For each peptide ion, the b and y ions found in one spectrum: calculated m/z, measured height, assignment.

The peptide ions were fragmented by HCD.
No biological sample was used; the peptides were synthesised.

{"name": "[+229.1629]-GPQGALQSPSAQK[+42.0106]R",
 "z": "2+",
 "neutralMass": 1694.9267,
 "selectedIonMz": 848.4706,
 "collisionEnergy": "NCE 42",
 "mz": [175.119, 287.192, 345.224, 384.244, 473.283, 512.303, 544.320, 569.324, 631.352, 640.362, 728.405, 753.446, 815.437, 881.504, 943.496, 968.536, 1056.580, 1127.617, 1152.621, 1184.638, 1312.697, 1409.750, 1521.822],
 "intensity": [80, 80, 18, 13, 11, 35, 6, 55, 5, 100, 59, 61, 38, 62, 19, 31, 20, 11, 7, 26, 6, 15, 12],
 "ann": ["y1", "b1", "y2", "b2", "y3", "b3", "y4", "b4", "y5", "b5", "y6", "b6", "y7", "b7", "y8", "b8", "y9", "y10", "b10", "y11", "y12", "y13", "b13"]}

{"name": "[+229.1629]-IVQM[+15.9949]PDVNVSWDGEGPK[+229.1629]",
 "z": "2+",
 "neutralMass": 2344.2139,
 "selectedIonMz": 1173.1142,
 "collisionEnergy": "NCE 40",
 "mz": [343.254, 376.276, 442.323, 473.328, 530.350, 570.381, 659.393, 716.414, 717.417, 831.441, 929.496, 1017.520, 1104.552, 1203.621, 1317.664],
 "intensity": [100, 24, 67, 44, 64, 88, 7, 65, 18, 16, 2, 7, 11, 3, 2],
 "ann": ["b1", "y1", "b2", "y2", "y3", "b3", "y4", "y5", "b4", "y6", "b6", "y7", "y8", "y9", "y10"]}

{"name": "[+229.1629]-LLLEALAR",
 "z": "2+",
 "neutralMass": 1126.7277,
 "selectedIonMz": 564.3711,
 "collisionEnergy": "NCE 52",
 "mz": [175.119, 246.156, 343.254, 359.240, 430.277, 456.338, 559.320, 569.422, 672.404, 698.465, 769.502, 785.488],
 "intensity": [100, 15, 98, 9, 32, 100, 6, 69, 6, 72, 11, 7],
 "ann": ["y1", "y2", "b1", "y3", "y4", "b2", "y5", "b3", "y6", "b4", "b5", "y7"]}

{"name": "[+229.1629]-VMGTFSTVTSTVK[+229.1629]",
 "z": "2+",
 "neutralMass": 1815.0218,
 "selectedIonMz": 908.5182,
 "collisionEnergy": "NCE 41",
 "mz": [329.239, 376.276, 460.279, 475.344, 517.301, 576.392, 618.348, 663.424, 764.472, 765.417, 852.449, 863.540, 953.496, 964.588, 1051.620, 1052.565, 1153.612, 1198.688, 1240.645, 1341.692, 1356.757, 1487.798],
 "intensity": [100, 89, 47, 30, 35, 21, 49, 24, 30, 26, 29, 11, 25, 6, 8, 12, 8, 3, 3, 1, 3, 3],
 "ann": ["b1", "y1", "b2", "y2", "b3", "y3", "b4", "y4", "y5", "b5", "b6", "y6", "b7", "y7", "y8", "b8", "b9", "y9", "b10", "b11", "y11", "y12"]}

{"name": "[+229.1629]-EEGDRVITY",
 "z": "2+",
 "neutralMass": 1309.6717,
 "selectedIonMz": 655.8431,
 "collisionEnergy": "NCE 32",
 "mz": [182.081, 283.129, 359.213, 408.706, 458.240, 488.255, 514.782, 545.277, 565.306, 651.382, 660.304, 766.409, 823.431, 915.473, 952.473, 1028.557, 1129.605],
 "intensity": [16, 43, 28, 66, 18, 27, 43, 9, 47, 84, 100, 3, 38, 4, 40, 8, 4],
 "ann": ["y1", "y2", "b1", "b5^2+", "b6^2+", "b2", "b7^2+", "b3", "b8^2+", "y5", "b4", "y6", "y7", "b6", "y8", "b7", "b8"]}

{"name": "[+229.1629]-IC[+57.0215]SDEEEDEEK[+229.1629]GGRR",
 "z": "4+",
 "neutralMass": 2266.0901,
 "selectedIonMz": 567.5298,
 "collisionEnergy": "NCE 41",
 "mz": [166.114, 175.119, 194.624, 223.135, 268.178, 311.193, 343.254, 354.207, 392.549, 401.764, 435.563, 445.263, 466.285, 478.578, 503.285, 521.592, 530.807, 588.320, 590.317, 642.288, 652.841, 698.333, 705.344, 717.363, 781.884, 834.386, 839.398, 882.914, 962.929, 963.429, 968.946, 1092.472, 1207.499],
 "intensity": [2, 63, 1, 4, 13, 8, 55, 39, 10, 7, 8, 6, 7, 6, 40, 7, 19, 13, 20, 1, 11, 4, 100, 6, 3, 30, 2, 1, 1, 19, 2, 3, 6],
 "ann": ["y2^2+", "y1", "y3^2+", "y4^2+", "y5^3+", "y6^3+", "b1", "y7^3+", "y8^3+", "y5^2+", "y9^3+", "y4", "y6^2+", "y10^3+", "b2", "y11^3+", "y7^2+", "y8^2+", "b3", "y14^3+", "y9^2+", "b14^3+", "b4", "y10^2+", "y11^2+", "b5", "y12^2+", "y13^2+", "y14^2+", "b6", "b13^2+", "b7", "b8"]}

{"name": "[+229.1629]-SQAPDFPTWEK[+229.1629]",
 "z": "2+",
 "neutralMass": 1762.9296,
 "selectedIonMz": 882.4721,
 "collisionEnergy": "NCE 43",
 "mz": [317.202, 376.276, 445.261, 505.318, 516.298, 613.351, 691.398, 728.378, 792.445, 875.446, 889.498, 1036.567, 1073.547, 1248.646],
 "intensity": [87, 38, 100, 17, 32, 2, 12, 46, 5, 4, 9, 2, 1, 1],
 "ann": ["b1", "y1", "b2", "y2", "b3", "b4", "y3", "b5", "y4", "b6", "y5", "y6", "b8", "y8"]}

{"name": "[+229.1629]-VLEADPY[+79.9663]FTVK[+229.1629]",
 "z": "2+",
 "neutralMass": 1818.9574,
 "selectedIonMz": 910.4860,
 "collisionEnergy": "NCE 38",
 "mz": [329.239, 376.276, 442.323, 475.344, 532.275, 571.365, 576.392, 642.402, 723.460, 757.429, 966.490, 1063.543, 1097.512, 1178.570, 1244.580, 1249.607, 1491.733],
 "intensity": [52, 59, 26, 18, 4, 38, 17, 16, 10, 100, 2, 48, 2, 3, 1, 3, 2],
 "ann": ["b1", "y1", "b2", "y2", "y6^2+", "b3", "y3", "b4", "y4", "b5", "y5", "y6", "b7", "y7", "b8", "y8", "y10"]}

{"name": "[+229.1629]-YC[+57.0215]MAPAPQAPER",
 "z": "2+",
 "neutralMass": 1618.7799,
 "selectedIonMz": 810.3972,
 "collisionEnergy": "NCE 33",
 "mz": [175.119, 393.234, 401.214, 472.251, 553.264, 684.305, 697.363, 755.342, 768.400, 852.395, 865.453, 923.432, 936.490, 1067.530, 1148.543, 1219.580, 1227.561, 1445.675],
 "intensity": [48, 48, 27, 11, 44, 47, 25, 96, 5, 5, 100, 65, 38, 20, 14, 22, 36, 9],
 "ann": ["y1", "b1", "y3", "y4", "b2", "b3", "y6", "b4", "y7", "b5", "y8", "b6", "y9", "y10", "b8", "b9", "y11", "b11"]}

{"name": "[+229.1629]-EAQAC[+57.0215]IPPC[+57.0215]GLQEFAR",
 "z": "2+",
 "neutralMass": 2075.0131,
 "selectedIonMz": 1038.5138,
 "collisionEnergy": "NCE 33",
 "mz": [175.119, 246.156, 359.213, 393.224, 430.250, 522.267, 558.308, 587.787, 629.346, 650.326, 763.410, 789.376, 820.431, 902.460, 980.462, 999.513, 1077.515, 1174.567, 1287.651, 1313.618, 1447.682, 1518.719, 1646.778, 1717.815],
 "intensity": [9, 2, 27, 10, 22, 3, 35, 6, 21, 4, 2, 78, 5, 78, 2, 3, 13, 100, 9, 1, 7, 7, 2, 3],
 "ann": ["y1", "y2", "b1", "y3", "b2", "y4", "b3", "y10^2+", "b4", "y5", "y6", "b5", "y7", "b6", "y8", "b7", "y9", "y10", "y11", "b10", "y12", "y13", "y14", "y15"]}

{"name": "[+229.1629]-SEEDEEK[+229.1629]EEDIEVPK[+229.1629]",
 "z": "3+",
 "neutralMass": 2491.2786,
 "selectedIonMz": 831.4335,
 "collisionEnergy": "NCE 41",
 "mz": [317.202, 376.276, 446.245, 473.328, 572.397, 575.287, 653.332, 690.314, 701.440, 717.854, 782.375, 814.524, 819.357, 839.888, 896.430, 929.551, 948.400, 960.952, 1678.770],
 "intensity": [21, 24, 13, 100, 11, 8, 3, 30, 5, 3, 3, 6, 11, 24, 4, 1, 11, 3, 1],
 "ann": ["b1", "y1", "b2", "y2", "y3", "b3", "b7^2+", "b4", "y4", "b8^2+", "b9^2+", "y5", "b5", "b10^2+", "b11^2+", "y6", "b6", "b12^2+", "b10"]}